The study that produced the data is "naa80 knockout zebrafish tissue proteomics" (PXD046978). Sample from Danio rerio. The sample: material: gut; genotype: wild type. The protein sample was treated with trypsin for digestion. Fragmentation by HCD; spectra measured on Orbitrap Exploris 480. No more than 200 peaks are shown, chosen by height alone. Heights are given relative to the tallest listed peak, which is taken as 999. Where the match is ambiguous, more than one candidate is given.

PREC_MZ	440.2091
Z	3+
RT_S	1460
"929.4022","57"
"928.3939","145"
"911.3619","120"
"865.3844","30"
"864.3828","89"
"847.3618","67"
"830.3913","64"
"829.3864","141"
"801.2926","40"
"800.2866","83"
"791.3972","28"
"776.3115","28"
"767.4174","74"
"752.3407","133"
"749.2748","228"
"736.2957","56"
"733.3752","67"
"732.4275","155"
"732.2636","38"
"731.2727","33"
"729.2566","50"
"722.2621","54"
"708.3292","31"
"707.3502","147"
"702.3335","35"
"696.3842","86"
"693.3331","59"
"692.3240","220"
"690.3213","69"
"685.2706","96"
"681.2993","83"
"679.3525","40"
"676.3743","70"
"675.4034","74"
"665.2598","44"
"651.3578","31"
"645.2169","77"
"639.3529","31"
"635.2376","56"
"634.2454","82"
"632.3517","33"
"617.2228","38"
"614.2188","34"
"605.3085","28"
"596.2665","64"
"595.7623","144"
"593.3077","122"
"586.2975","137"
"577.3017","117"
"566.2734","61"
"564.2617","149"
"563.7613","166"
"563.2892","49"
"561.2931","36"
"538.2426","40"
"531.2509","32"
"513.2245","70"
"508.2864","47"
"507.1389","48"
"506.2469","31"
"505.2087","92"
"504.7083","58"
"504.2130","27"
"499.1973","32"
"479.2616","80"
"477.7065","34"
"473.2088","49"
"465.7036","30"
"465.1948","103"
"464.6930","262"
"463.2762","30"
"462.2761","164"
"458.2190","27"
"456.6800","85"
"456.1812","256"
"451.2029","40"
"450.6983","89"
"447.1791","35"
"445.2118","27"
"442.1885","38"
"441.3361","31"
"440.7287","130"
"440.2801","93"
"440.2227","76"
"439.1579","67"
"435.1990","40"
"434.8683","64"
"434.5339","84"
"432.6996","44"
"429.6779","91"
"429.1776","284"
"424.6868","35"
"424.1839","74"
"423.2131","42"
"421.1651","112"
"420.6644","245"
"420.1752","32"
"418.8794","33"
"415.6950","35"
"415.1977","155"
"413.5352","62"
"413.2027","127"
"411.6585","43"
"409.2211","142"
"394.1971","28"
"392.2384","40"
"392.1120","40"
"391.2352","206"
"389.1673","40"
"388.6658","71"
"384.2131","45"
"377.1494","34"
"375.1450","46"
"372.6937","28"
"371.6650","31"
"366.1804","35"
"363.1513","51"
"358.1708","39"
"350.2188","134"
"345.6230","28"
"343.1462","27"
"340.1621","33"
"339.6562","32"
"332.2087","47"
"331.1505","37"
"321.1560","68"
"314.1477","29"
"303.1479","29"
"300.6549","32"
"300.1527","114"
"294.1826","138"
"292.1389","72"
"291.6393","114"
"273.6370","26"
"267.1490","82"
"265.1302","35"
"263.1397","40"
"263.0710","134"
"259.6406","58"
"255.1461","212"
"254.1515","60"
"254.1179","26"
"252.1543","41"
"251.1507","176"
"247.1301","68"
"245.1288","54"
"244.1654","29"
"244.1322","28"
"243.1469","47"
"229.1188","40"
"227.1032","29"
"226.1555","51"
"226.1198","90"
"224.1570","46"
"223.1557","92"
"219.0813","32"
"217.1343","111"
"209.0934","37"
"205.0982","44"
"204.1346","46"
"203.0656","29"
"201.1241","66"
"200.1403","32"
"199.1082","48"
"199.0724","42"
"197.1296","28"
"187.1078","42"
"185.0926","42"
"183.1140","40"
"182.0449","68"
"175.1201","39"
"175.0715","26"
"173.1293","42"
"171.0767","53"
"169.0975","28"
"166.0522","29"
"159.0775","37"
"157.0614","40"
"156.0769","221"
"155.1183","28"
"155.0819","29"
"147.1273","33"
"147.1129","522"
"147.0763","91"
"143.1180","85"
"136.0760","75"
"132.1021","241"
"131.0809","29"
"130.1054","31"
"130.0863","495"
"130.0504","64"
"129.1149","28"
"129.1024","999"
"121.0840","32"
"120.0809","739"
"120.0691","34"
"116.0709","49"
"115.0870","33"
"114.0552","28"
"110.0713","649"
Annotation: y1 +K (147.11) | y2 +F (294.18) | y3 +P (391.24) | y4 +A (462.28) | y5 +D (577.30) | y6 +D (692.32) | y7 +H (829.39) | y7(2+) (415.20) | y9(2+) +M[Oxidation]V (538.24) | y10(2+) +D (595.76) | b2 +KD (244.13) | b5(2+) +M[Oxidation]VH (314.15) | b6(2+) +D (371.67) | b7(2+) +D (429.18) | b8 +A (928.39) | b8(2+) (464.69) | b9(2+) +P (513.22) | y1-H2O (129.10) | y1-NH3 (130.09) | y9-CH4SO(2+) (506.25) | y10-CH4SO(2+) (563.76) | b2-H2O (226.12) | b2-NH3 (227.10) | b2-NH3(2+) (114.06) | b4-NH3 (473.21) | b6-NH3(2+) (363.15) | b7-H2O(2+) (420.18) | b7-NH3(2+) (420.66) | b8-CH4SO (864.38) | b8-NH3 (911.36) | b8-NH3(2+) (456.18) | b9-H2O(2+) (504.21) | b9-NH3(2+) (504.71) | p-CH4SO(3+) (418.88) | p-NH3(3+) (434.53) | internal-AP (169.10) | internal-PF-CO (217.13) | internal-PF (245.13) | internal-DM[Oxidation] (263.07) | internal-HDDA (439.16) | internal-DM[Oxidation]VH (499.20) | immonium H (110.07) | immonium F (120.08) | immonium F 13C (121.08) | y3 13C (392.24) | b7-NH3(2+) 13C (421.17) | b7(2+) 13C (429.68) | p-NH3(3+) 13C (434.87) | p-NH3(3+) 13C2 (435.20) | b8-NH3(2+) 13C (456.68) | y4 13C (463.28) | b8(2+) 13C (465.19) | y10-CH4SO(2+) 13C (564.26) | y10(2+) 13C (596.27) | y6 13C (693.33) | y7 13C (830.39) | b8-CH4SO 13C (865.38) | b8 13C (929.40)
Leading candidate: KDM[Oxidation]VHDDAPFK
Match confidence: confident
PTMs: oxidation on M3 | Theoretical neutral mass: 1317.6023 Da | Precursor mass error: +2.4 ppm | Intensity explained: 50% | Bond coverage: 9 of 10 | Measured neutral mass: 1317.605 Da | Residues whose order the peaks leave open: M3-V4